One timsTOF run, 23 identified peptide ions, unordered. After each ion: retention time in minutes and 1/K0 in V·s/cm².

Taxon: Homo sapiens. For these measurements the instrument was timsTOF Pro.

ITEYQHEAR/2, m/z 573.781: 13.6 min, 1/K0 0.902
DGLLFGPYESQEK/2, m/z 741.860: 64.9 min, 1/K0 1.021
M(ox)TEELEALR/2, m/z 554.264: 37.6 min, 1/K0 0.886
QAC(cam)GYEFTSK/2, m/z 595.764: 28.5 min, 1/K0 0.913
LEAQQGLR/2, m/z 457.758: 21.7 min, 1/K0 0.830
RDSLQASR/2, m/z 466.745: 14.8 min, 1/K0 0.813
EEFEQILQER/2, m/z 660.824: 57.3 min, 1/K0 0.958
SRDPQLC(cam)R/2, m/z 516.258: 10.1 min, 1/K0 0.839
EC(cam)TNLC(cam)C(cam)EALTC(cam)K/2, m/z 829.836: 39.8 min, 1/K0 1.054
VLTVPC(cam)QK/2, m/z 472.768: 29.5 min, 1/K0 0.816
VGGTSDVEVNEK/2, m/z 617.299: 25.2 min, 1/K0 0.907
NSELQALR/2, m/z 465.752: 29.9 min, 1/K0 0.830
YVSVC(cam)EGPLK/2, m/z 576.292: 40.2 min, 1/K0 0.893
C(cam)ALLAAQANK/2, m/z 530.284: 28.9 min, 1/K0 0.865
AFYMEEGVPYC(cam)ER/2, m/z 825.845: 56.7 min, 1/K0 1.059
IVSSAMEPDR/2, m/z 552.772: 28.2 min, 1/K0 0.868
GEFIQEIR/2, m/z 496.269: 44.0 min, 1/K0 0.844
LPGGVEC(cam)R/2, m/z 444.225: 24.5 min, 1/K0 0.804
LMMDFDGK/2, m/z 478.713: 48.9 min, 1/K0 0.812
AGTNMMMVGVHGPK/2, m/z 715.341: 39.2 min, 1/K0 1.046
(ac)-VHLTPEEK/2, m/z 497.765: 34.5 min, 1/K0 0.883
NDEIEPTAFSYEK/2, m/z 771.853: 50.8 min, 1/K0 1.025
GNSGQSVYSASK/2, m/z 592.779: 14.5 min, 1/K0 0.883